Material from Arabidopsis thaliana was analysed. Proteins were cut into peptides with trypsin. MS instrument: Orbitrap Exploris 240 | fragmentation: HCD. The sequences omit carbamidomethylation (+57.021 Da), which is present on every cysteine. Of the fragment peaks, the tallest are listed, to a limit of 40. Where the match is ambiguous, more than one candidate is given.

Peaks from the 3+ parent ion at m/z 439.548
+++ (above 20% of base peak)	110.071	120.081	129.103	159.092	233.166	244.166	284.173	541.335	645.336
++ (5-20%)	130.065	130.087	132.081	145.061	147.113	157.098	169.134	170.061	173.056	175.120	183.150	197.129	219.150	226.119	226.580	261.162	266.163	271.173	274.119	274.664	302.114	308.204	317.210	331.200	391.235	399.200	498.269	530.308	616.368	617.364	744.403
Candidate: DGVDWVFVDHK, probability 99%
Modifications: none
Calculated monoisotopic mass: 1315.6197 Da
Bonds covered: 7 of 10
Precursor neutral mass: 1315.622 Da
Order not shown by the fragments: D1-G2, V3-W5
Labelled peaks:
147.113 → y1 +K
284.173 → y2 +H
399.200 → y3 +D
498.269 → y4 +V
645.336 → y5 +F
744.403 → y6 +V
173.056 → b2 +DG
129.103 → y1-H2O
130.087 → y1-NH3
266.163 → y2-H2O
145.061 → a2
157.098 → internal GV
274.119 → internal DW-CO
302.114 → internal DW
110.071 → imm H
120.081 → imm F
159.092 → imm W